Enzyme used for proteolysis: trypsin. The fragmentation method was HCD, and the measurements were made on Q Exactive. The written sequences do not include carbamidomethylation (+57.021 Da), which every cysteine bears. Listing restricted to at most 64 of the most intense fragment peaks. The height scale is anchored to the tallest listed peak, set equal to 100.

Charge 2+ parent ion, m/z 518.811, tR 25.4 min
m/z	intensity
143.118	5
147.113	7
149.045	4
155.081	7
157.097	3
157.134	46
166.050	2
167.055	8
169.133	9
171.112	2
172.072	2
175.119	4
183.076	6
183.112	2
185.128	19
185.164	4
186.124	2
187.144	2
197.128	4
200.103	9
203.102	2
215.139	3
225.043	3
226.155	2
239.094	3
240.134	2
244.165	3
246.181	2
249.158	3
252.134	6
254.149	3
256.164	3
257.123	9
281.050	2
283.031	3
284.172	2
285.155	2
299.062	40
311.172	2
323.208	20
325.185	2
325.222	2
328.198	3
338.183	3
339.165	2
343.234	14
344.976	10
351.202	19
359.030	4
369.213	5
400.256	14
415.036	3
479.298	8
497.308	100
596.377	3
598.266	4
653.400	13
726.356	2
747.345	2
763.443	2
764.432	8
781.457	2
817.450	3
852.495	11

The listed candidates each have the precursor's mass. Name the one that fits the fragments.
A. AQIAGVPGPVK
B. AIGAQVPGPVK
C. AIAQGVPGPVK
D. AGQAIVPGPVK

AIAQGVPGPVK, choice C. Count the b and y ions that match: 9 for A, 9 for B, 12 for C and 8 for D.

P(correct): 0.99
Peaks accounted for: 147.11 y1; 155.08 internal PG; 157.10 internal GV; 157.13 a2; 169.13 internal VP-CO; 185.13 b2; 197.13 internal VP; 200.10 internal AQ; 246.18 y2; 249.16 y5++; 252.13 internal PGP; 254.15 internal GVP; 256.16 b3; 257.12 internal AQG; 285.16 internal QGV; 311.17 internal GVPG; 325.22 y3-H2O; 343.23 y3; 351.20 internal VPGP; 400.26 y4; 497.31 y5; 596.38 y6; 653.40 y7; 764.43 y8-NH3; 781.46 y8; 852.50 y9